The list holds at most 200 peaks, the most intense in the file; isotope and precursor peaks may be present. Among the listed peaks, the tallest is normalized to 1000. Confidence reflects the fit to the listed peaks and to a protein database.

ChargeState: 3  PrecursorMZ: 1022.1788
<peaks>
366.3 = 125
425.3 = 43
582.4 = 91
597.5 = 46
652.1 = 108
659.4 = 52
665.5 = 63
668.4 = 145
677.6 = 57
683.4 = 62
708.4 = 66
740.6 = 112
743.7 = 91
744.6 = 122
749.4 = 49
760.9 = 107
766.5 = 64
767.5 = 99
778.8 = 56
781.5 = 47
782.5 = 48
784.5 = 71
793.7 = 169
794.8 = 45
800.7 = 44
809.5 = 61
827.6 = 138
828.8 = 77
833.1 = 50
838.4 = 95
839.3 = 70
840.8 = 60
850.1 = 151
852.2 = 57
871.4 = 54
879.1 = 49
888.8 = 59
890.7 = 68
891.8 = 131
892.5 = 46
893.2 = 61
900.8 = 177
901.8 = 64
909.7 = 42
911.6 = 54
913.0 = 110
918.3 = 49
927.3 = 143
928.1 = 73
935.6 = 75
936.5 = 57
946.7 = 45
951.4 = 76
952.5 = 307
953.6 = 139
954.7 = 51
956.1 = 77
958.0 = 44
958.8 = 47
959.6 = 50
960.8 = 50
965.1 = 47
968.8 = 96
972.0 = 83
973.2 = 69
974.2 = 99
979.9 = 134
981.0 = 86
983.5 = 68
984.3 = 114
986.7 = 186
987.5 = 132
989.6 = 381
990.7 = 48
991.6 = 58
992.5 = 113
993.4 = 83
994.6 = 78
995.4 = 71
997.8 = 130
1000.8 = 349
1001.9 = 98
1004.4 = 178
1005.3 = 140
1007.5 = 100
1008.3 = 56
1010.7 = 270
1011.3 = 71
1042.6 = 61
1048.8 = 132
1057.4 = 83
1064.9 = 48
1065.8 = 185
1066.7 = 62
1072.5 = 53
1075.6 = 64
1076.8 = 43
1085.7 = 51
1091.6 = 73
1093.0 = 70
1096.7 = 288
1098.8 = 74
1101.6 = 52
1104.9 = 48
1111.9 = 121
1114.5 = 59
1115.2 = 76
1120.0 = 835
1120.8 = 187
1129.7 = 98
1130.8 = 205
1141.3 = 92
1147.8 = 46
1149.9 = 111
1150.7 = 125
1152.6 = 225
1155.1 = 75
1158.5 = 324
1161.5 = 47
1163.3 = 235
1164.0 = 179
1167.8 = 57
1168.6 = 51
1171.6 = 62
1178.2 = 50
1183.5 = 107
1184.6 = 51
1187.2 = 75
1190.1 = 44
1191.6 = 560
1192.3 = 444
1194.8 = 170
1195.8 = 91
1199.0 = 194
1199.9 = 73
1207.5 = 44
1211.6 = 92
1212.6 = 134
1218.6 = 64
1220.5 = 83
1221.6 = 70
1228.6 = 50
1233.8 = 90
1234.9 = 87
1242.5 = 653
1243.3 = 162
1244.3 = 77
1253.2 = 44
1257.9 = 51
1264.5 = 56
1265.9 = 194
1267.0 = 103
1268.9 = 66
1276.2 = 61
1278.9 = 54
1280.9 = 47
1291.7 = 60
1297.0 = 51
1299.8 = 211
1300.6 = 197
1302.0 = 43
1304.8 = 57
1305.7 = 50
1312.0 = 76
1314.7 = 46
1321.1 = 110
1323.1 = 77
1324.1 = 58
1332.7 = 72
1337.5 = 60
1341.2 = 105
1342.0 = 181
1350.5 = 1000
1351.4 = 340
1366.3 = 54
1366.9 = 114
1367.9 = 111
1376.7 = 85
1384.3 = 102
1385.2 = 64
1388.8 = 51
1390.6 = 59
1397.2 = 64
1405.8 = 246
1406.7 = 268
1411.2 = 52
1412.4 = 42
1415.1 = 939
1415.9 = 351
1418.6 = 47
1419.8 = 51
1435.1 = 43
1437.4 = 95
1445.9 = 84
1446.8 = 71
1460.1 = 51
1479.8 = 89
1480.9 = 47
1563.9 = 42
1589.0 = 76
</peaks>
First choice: VHETDTGSPEVQIAVLTAEINAVNEHLR + a sodium ion in place of a proton (+21.982 Da) (site open) [0.90]
Source protein: Small ribosomal subunit protein uS15 (rpsO, A6QGH2)
Protein positions: 17-44
Species: Staphylococcus aureus
Neutral mass: 3063.515 Da
Assigned peaks:
ion	m/z
b3+	366.3
b5+	582.4
b12++	652.1
y5+	668.4
b6+	683.4
b7+ or y13++	740.6
y6+	767.5
b15++	793.7
b8+	827.6
b16++	850.1
b17-H2O++	891.8
b17++ or y25+++	900.8
y8+	952.5
y8+ iso1	953.6
y27+++	989.6
b19++	1000.8
b20++	1057.4
y9+	1065.8
y9+ iso1	1066.7
b10+	1075.6
y20++	1120.0
b22++	1149.9
y21++	1163.3
y22++	1191.6
y10+	1194.8
y10+ iso1	1195.8
y23++	1242.5
y11+	1265.9
y11+ iso1	1267.0
y24++	1299.8
b25++	1321.1
y25++	1350.5
y12+	1366.9
y12+ iso1	1367.9
y26++	1415.1
b27++	1445.9
y13+	1479.8
y13+ iso1	1480.9

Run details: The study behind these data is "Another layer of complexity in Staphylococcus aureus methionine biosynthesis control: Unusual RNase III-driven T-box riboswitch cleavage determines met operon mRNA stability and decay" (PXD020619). The specimen is from Staphylococcus aureus subsp. aureus str. Newman. Sample conditions: strain: Newman; material: cells; medium: chemically defined medium without methionine; treatment: methionine addition after methionine deprivation; dose: 10 mM methionine; time: 60 min after methionine addition; method: Orbitrap Elite, label-free. For digestion, trypsin was used. The spectra were recorded with CID fragmentation. Fragment tolerance: 0.5 m/z.